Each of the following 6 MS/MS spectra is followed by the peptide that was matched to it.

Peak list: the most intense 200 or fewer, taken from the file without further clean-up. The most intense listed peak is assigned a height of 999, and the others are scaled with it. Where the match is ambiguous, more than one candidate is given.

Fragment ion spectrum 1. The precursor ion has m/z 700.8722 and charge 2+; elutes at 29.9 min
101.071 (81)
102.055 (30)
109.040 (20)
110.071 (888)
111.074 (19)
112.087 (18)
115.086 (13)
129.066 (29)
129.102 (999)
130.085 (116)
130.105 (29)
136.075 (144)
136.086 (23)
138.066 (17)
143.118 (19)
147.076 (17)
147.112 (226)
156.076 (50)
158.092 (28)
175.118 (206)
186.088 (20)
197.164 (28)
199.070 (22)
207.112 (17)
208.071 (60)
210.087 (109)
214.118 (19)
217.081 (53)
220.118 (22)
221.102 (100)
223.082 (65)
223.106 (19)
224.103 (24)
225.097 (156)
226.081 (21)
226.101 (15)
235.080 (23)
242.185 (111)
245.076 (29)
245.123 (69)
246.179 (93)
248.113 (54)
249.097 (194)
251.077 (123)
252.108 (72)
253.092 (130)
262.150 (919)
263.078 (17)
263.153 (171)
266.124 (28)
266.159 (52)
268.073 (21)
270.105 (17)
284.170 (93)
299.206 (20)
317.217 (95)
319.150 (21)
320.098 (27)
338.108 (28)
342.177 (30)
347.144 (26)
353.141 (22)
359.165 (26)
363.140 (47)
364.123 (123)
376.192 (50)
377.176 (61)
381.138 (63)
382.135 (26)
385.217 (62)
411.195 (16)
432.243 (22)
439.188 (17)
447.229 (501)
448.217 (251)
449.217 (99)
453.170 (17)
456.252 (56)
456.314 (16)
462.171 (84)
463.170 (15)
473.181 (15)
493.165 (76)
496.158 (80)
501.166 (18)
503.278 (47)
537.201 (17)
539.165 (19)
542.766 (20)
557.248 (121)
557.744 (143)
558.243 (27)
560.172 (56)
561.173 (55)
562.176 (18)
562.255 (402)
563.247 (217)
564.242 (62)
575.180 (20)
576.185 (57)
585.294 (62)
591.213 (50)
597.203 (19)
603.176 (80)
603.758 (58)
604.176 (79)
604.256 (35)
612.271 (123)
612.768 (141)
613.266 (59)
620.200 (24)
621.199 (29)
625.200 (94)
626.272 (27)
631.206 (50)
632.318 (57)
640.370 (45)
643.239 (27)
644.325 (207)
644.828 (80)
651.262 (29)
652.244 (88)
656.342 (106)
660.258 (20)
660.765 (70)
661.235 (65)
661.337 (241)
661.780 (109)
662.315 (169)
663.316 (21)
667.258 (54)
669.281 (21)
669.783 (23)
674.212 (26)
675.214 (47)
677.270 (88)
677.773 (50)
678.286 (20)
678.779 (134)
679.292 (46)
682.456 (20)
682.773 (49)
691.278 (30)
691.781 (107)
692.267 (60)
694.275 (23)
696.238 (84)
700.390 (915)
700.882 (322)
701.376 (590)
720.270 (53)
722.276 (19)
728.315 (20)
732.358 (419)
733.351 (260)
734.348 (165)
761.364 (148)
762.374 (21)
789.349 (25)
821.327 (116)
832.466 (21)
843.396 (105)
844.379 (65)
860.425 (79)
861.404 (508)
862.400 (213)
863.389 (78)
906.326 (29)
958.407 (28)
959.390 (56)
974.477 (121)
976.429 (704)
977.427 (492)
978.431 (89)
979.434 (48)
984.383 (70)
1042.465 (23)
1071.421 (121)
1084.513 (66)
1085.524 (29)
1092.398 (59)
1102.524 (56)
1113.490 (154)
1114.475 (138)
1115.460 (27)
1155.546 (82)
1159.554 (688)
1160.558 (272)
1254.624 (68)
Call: IKGQNVEEADAVK
ID confidence: 0.99
PTMs: none
Chemical formula: C59H101N17O22
Bond coverage: 12 of 12
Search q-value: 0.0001
Organism: Vibrio cholerae
Peak annotations: y1 147.112 | y2 246.179 | y3 317.217 | y4 432.243 | y5 503.278 | y6 632.318 | y7 761.364 | y8 860.425 | y9 974.477 | y10 1102.524 | y11 1159.554 | y12 2+ 644.325 | b2 242.185 | b3 299.206 | b6 640.370 | b7 2+ 385.217 | b10 1084.513 | b10 2+ 542.766 | b11 1155.546 | b12 1254.624 | y1-H2O 129.102 | y1-NH3 130.085 | y8-NH3 843.396 | imm(Q) 101.071 | imm(E) 102.055 | y1-H2O 13C 130.105 | y12 2+ 13C 644.828 | y7 13C 762.374 | b10 13C 1085.524 | y11 13C 1160.558

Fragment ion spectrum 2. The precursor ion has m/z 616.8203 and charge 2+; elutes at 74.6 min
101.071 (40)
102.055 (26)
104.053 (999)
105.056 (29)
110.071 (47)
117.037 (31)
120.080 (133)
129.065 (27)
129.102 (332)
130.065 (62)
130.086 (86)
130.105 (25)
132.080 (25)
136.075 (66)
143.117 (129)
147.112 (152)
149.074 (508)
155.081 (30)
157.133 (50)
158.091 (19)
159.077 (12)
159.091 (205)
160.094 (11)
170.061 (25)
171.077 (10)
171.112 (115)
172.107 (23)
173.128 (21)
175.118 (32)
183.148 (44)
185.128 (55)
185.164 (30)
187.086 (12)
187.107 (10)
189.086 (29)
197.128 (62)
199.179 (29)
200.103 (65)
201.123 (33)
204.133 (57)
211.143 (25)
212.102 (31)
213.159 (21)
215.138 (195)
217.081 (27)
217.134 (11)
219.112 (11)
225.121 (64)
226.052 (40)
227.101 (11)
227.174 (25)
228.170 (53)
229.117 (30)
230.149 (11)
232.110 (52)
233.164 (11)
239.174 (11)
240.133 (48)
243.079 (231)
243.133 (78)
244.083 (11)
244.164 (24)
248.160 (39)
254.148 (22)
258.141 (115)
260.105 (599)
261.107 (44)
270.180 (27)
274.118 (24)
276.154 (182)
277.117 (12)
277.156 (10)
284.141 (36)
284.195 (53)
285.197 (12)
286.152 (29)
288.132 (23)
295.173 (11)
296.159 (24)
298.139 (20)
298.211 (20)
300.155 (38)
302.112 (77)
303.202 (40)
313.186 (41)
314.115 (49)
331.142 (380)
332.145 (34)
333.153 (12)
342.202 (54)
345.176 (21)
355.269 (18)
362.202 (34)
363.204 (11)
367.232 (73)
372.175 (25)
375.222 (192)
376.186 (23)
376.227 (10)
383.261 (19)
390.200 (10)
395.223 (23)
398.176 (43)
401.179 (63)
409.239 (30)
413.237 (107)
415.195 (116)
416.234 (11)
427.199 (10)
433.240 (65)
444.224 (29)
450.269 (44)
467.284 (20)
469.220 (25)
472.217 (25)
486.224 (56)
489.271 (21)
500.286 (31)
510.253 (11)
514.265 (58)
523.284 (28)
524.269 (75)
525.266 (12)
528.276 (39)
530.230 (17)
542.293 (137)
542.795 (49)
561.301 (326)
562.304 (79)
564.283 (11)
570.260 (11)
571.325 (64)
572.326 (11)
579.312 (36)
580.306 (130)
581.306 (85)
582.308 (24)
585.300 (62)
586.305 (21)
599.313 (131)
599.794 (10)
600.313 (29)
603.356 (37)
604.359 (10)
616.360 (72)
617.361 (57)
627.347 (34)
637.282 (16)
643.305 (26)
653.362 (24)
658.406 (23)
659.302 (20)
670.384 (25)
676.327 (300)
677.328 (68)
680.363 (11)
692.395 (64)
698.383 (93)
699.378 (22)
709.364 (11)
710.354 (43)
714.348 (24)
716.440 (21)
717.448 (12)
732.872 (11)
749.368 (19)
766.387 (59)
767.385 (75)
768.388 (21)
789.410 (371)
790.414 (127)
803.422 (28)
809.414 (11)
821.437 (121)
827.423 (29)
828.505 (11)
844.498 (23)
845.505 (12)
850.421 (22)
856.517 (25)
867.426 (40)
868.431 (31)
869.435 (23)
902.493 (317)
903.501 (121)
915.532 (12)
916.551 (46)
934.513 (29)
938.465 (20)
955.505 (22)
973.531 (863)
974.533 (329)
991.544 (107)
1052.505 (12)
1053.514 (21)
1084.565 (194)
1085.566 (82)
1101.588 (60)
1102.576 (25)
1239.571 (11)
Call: MQALLDWVEK
ID confidence: 0.99
PTMs: none
Chemical formula: C56H89N13O16S
Bond coverage: 9 of 9
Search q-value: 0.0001
Organism: Vibrio cholerae
Peak annotations: y1 147.112 | y2 276.154 | y3 375.222 | y4 561.301 | y5 676.327 | y6 789.410 | y7 902.493 | y8 973.531 | y9 1101.588 | b2 260.105 | b3 331.142 | b4 444.224 | y1-H2O 129.102 | y1-NH3 130.086 | y2-H2O 258.141 | y5-NH3 659.302 | y9-NH3 1084.565 | y9-H2O 2+ 542.293 | b2-NH3 243.079 | b3-NH3 314.115 | b4-NH3 427.199 | a2 232.110 | internal-AL-CO 157.133 | internal-QA-CO 172.107 | internal-AL 185.128 | internal-LL-CO 199.179 | internal-QA 200.103 | internal-LD-CO 201.123 | internal-LL 227.174 | internal-LD 229.117 | internal-DW-CO 274.118 | internal-WV 286.152 | internal-ALL 298.211 | internal-DW 302.112 | internal-QAL 313.186 | internal-LLD 342.202 | internal-DWV 401.179 | internal-ALLD 413.237 | internal-LDW 415.195 | internal-LDWV 514.265 | internal-LLDW 528.276 | imm(Q) 101.071 | imm(E) 102.055 | imm(M) 104.053 | imm(W) 159.091 | imm(M) 13C 105.056 | y1-H2O 13C 130.105 | imm(W) 13C 160.094 | b2-NH3 13C 244.083 | b2 13C 261.107 | y2 13C 277.156 | b3 13C 332.145 | y3 13C 376.227 | y9-H2O 2+ 13C 542.795 | y4 13C 562.304 | y5 13C 677.328 | y6 13C 790.414 | y7 13C 903.501 | y8 13C 974.533 | y9-NH3 13C 1085.566

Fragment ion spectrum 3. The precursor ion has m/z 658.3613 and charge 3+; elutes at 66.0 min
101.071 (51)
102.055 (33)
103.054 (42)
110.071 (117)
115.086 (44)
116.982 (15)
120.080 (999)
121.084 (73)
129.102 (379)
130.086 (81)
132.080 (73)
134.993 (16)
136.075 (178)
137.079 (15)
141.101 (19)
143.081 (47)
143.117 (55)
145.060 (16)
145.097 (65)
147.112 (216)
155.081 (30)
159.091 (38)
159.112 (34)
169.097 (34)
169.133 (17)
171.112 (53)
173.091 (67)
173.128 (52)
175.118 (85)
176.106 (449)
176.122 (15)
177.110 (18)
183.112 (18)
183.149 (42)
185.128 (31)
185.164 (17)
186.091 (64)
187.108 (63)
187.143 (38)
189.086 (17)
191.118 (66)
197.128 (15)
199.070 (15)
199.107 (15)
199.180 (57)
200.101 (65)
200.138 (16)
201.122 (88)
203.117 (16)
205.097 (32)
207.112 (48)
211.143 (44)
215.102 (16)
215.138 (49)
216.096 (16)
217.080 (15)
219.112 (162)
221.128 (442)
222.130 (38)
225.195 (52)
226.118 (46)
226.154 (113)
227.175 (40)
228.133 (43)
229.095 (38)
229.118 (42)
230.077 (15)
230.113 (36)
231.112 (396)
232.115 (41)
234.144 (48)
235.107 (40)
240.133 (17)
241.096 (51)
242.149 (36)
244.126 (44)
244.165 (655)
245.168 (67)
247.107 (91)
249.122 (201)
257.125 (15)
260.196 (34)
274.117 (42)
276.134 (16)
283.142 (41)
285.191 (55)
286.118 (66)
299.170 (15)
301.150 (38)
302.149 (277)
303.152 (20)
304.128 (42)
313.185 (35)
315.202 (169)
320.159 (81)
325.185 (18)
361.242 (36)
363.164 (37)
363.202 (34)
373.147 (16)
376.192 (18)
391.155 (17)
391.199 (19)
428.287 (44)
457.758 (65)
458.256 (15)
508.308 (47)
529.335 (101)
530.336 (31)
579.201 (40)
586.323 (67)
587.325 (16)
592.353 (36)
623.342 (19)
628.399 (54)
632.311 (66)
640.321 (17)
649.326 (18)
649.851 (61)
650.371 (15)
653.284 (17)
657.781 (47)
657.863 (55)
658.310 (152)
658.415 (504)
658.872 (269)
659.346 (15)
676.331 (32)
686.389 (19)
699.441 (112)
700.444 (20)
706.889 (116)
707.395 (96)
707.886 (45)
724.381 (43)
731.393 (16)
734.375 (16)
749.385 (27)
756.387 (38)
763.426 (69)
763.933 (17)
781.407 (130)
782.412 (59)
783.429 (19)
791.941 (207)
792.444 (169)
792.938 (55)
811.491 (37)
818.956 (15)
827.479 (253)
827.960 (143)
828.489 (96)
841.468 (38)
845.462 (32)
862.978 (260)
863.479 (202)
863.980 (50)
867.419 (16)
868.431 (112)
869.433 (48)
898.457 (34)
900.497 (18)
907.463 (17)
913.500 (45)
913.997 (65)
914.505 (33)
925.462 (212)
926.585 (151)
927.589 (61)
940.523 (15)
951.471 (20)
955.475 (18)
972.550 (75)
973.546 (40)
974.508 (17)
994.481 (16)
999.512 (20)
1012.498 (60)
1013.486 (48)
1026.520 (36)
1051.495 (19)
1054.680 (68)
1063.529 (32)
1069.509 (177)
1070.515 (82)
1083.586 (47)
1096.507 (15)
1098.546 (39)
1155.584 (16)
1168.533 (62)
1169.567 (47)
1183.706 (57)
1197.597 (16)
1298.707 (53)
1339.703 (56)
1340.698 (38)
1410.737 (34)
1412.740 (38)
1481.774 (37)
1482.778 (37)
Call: FTAAGLNDEKVQAVTLAPK
ID confidence: 0.99
PTMs: none
Chemical formula: C88H145N23O28
Bond coverage: 15 of 18
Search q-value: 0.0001
Organism: Vibrio cholerae
Peak annotations: y1 147.112 | y2 244.165 | y3 315.202 | y4 428.287 | y5 529.335 | y6 628.399 | y7 699.441 | y11 1183.706 | y11 2+ 592.353 | y12 1298.707 | y13 2+ 706.889 | y14 2+ 763.426 | y15 2+ 791.941 | y17 2+ 862.978 | y18 2+ 913.500 | b2 249.122 | b3 320.159 | b4 391.199 | b18 2+ 913.997 | y1-H2O 129.102 | y1-NH3 130.086 | y2-H2O 226.154 | y15-NH3 2+ 783.429 | y16-NH3 2+ 818.956 | b2-H2O 231.112 | b3-H2O 302.149 | a2 221.128 | a4 363.202 | internal-AA-CO 115.086 | internal-AP-CO 141.101 | internal-AA 143.081 | internal-GL-CO 143.117 | internal-TA-CO 145.097 | internal-TA-H2O 155.081 | internal-AP 169.097 | internal-GL 171.112 | internal-TA 173.091 | internal-VT-CO 173.128 | internal-VT-H2O 183.112 | internal-LA 185.128 | internal-TL-CO 187.143 | internal-TL-H2O 197.128 | internal-QA 200.101 | internal-LN-CO 200.138 | internal-VT 201.122 | internal-TL 215.138 | internal-TAA-H2O 226.118 | internal-LN 228.133 | internal-ND 230.077 | internal-AGL 242.149 | internal-TAA 244.126 | internal-VQA 299.170 | internal-TAAG 301.150 | internal-AAGL 313.185 | imm(Q) 101.071 | imm(E) 102.055 | imm(F) 120.080 | imm(F) 13C 121.084 | a2 13C 222.130 | b2-H2O 13C 232.115 | y2 13C 245.168 | b3-H2O 13C 303.152 | y5 13C 530.336 | y7 13C 700.444 | y13 2+ 13C 707.395 | y14 2+ 13C 763.933 | y15 2+ 13C 792.444 | y15 2+ 13C2 792.938 | y17 2+ 13C 863.479 | y17 2+ 13C2 863.980 | b18 2+ 13C 914.505

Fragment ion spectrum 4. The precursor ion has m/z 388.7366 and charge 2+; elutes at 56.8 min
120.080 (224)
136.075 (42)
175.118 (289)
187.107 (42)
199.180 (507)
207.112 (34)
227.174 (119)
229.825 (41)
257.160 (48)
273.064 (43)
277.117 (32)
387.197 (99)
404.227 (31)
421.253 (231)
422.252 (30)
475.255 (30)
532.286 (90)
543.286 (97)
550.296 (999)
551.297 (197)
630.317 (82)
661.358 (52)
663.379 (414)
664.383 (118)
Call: LIAAFNK
ID confidence: 0.85
PTMs: none
Chemical formula: C37H61N9O9
Bond coverage: 2 of 6
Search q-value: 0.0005
Organism: Vibrio cholerae
Peak annotations: y5 550.296 | y6 663.379 | b2 227.174 | a2 199.180 | imm(F) 120.080 | y5 13C 551.297 | y6 13C 664.383

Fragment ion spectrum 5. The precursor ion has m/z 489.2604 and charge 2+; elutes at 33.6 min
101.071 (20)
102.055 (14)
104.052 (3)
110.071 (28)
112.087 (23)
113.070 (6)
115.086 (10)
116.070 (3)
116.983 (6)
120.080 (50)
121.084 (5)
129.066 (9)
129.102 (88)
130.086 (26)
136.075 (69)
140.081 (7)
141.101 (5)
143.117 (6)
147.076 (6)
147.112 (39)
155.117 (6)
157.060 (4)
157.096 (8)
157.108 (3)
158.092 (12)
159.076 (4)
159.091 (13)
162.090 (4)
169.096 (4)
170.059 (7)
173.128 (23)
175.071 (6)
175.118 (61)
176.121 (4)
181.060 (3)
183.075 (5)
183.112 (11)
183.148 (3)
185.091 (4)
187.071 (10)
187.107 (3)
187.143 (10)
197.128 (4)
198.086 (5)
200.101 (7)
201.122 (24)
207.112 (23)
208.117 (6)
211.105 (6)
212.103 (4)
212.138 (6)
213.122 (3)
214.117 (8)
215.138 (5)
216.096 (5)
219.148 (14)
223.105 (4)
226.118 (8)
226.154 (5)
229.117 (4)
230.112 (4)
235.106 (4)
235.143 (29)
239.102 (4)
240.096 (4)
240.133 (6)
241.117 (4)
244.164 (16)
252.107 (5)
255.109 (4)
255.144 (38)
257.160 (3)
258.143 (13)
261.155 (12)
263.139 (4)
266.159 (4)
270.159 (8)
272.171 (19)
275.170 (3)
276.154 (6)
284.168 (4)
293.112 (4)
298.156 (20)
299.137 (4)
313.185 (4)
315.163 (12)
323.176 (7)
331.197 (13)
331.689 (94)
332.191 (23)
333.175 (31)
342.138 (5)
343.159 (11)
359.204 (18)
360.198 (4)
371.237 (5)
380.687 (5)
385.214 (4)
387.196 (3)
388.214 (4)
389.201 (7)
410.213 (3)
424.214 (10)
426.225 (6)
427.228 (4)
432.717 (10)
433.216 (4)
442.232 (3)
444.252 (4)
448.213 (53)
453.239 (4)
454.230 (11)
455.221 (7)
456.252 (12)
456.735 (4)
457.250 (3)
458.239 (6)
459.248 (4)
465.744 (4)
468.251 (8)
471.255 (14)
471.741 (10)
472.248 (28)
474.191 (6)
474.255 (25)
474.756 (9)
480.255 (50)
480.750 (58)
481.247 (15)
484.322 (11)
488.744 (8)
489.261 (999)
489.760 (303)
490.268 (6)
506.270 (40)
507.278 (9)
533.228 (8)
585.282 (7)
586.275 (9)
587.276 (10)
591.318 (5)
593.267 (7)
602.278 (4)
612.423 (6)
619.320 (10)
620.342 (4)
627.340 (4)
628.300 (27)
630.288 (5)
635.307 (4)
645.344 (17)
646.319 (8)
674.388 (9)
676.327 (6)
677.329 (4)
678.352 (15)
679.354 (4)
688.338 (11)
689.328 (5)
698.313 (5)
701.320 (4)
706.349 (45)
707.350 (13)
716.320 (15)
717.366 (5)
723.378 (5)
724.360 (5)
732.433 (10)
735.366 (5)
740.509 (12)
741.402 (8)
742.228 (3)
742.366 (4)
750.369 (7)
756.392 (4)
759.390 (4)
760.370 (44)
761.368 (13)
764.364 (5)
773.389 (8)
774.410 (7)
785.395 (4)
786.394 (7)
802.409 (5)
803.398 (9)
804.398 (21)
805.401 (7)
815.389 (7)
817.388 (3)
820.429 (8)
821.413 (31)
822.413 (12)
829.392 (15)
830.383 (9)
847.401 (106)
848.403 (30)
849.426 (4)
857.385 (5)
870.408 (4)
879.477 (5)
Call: LSDRFSPR
ID confidence: 0.99
PTMs: none
Chemical formula: C42H68N14O13
Bond coverage: 7 of 7
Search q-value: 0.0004
Organism: Vibrio cholerae
Peak annotations: y1 175.118 | y2 272.171 | y3 359.204 | y4 506.270 | y5 2+ 331.689 | y6 2+ 389.201 | y7 2+ 432.717 | b2 201.122 | b4 472.248 | b5 619.320 | b6 706.349 | b7 803.398 | y1-H2O 157.108 | y1-NH3 158.092 | y2-NH3 255.144 | y5-NH3 645.344 | y5-NH3 2+ 323.176 | y6-H2O 759.390 | y6-NH3 760.370 | y6-NH3 2+ 380.687 | y7-NH3 847.401 | b2-H2O 183.112 | b4-NH3 455.221 | b6-H2O 688.338 | b6-NH3 689.328 | b7-H2O 785.395 | a2 173.128 | a4 444.252 | a5 591.318 | a6 678.352 | precursor-H2O 2+ 480.255 | precursor-NH3 2+ 480.750 | precursor 2+ 489.261 | internal-SP-CO 157.096 | internal-SP 185.091 | internal-FS-CO 207.112 | internal-FS 235.106 | imm(R-NH3) 112.087 | imm(F) 120.080 | imm(F) 13C 121.084 | y1 13C 176.121 | internal-FS-CO 13C 208.117 | y5 2+ 13C 332.191 | y7 2+ 13C 433.216 | precursor-NH3 2+ 13C 481.247 | precursor 2+ 13C 489.760 | y4 13C 507.278 | a6 13C 679.354 | b6 13C 707.350 | y6-NH3 13C 761.368 | y7-NH3 13C 848.403

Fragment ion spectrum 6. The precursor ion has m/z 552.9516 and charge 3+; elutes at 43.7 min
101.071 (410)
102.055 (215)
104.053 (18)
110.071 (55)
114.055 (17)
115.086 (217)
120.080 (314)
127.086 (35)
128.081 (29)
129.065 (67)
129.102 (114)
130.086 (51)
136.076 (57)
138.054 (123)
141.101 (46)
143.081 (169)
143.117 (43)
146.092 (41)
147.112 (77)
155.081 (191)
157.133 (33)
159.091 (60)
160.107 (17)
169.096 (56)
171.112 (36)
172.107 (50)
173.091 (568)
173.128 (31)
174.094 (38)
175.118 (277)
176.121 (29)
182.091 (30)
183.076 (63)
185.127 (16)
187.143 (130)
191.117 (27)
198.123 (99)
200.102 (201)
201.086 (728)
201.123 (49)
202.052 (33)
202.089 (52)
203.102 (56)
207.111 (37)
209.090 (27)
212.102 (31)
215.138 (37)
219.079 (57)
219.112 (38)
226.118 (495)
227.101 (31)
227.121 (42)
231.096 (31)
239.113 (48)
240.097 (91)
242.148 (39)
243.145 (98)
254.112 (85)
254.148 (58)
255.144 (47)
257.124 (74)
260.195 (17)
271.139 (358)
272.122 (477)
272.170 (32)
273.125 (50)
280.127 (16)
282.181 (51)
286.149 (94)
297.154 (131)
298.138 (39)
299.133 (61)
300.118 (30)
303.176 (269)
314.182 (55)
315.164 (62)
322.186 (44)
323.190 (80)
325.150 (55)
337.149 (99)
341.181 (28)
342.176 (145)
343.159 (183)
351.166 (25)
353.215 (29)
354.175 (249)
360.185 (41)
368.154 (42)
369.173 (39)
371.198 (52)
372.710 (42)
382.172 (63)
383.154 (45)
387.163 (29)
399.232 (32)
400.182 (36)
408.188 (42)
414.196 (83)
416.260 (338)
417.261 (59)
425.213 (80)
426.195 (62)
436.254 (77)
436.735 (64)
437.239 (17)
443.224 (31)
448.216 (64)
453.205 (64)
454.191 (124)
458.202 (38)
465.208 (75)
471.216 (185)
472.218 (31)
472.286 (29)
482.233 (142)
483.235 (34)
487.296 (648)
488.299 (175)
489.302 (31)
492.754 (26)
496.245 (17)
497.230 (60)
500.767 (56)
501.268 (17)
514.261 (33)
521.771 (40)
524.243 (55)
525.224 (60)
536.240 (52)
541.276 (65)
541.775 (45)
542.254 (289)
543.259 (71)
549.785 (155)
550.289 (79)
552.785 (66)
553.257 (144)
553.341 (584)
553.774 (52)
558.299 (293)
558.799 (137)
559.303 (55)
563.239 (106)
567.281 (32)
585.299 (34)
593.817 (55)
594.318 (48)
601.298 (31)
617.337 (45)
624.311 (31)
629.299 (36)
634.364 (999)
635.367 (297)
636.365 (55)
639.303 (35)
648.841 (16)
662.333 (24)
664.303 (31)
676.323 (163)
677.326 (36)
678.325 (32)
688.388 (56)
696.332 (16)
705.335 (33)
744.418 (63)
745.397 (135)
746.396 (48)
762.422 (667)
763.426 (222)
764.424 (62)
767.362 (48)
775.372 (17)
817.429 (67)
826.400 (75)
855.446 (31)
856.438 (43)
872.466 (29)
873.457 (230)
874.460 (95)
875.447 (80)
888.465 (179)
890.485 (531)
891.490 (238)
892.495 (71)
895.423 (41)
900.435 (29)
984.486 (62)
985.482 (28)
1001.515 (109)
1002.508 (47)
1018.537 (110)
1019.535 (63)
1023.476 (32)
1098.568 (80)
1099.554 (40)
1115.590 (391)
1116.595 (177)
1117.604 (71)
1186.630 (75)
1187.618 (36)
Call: AEAAQAPQQQFAIQR
ID confidence: 0.99
PTMs: none
Chemical formula: C71H113N23O23
Bond coverage: 13 of 14
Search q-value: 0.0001
Organism: Vibrio cholerae
Peak annotations: y1 175.118 | y2 303.176 | y3 416.260 | y4 487.296 | y5 634.364 | y6 762.422 | y7 890.485 | y8 1018.537 | y9 1115.590 | y9 2+ 558.299 | y10 1186.630 | y10 2+ 593.817 | b2 201.086 | b3 272.122 | b4 343.159 | b5 471.216 | b6 542.254 | b7 639.303 | b8 767.362 | b9 895.423 | b10 1023.476 | y2-NH3 286.149 | y3-NH3 399.232 | y5-NH3 617.337 | y6-NH3 745.397 | y7-NH3 873.457 | y8-NH3 1001.515 | y9-NH3 1098.568 | y9-NH3 2+ 549.785 | y10-NH3 2+ 585.299 | b2-H2O 183.076 | b3-H2O 254.112 | b4-H2O 325.150 | b5-H2O 453.205 | b5-NH3 454.191 | b6-H2O 524.243 | b6-NH3 525.224 | a2 173.091 | a4 315.164 | a5 443.224 | a6 514.261 | internal-AA-CO 115.086 | internal-AP-CO 141.101 | internal-AA 143.081 | internal-AI-CO 157.133 | internal-AP 169.096 | internal-AQ-CO 172.107 | internal-AI 185.127 | internal-FA-CO 191.117 | internal-PQ-CO 198.123 | internal-AQ 200.102 | internal-FA 219.112 | internal-PQ 226.118 | internal-IQ 242.148 | internal-QQ 257.124 | internal-AAQ 271.139 | internal-QAP 297.154 | internal-AAQA 342.176 | internal-PQQ 354.175 | internal-EAAQ 400.182 | internal-QAPQ 425.213 | internal-PQQQ 482.233 | internal-PQQQF 629.299 | imm(Q) 101.071 | imm(E) 102.055 | imm(F) 120.080 | a2 13C 174.094 | y1 13C 176.121 | b2 13C 202.089 | internal-PQ 13C 227.121 | b3 13C 273.125 | y3 13C 417.261 | b5 13C 472.218 | internal-PQQQ 13C 483.235 | y4 13C 488.299 | y4 13C2 489.302 | b6 13C 543.259 | y9-NH3 2+ 13C 550.289 | y9 2+ 13C 558.799 | y9 2+ 13C2 559.303 | y10 2+ 13C 594.318 | y5 13C 635.367 | y5 13C2 636.365 | y6-NH3 13C 746.396 | y6 13C 763.426 | y6 13C2 764.424 | y7-NH3 13C 874.460 | y7 13C 891.490 | y7 13C2 892.495 | y8 13C 1019.535 | y9 13C 1116.595 | y9 13C2 1117.604

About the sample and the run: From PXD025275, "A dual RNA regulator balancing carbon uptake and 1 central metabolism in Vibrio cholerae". The sample under study is from Vibrio cholerae O1 biovar El Tor str. N16961. Sample conditions: material: cell lysate immunoprecipitate; genotype: wild type with SPA-tagged vcdP over-expression plasmid; treatment: anti-FLAG pull-down; medium: LB; time: mid-log phase. Proteins were cut into peptides with trypsin. Measured on Q Exactive Plus (HCD).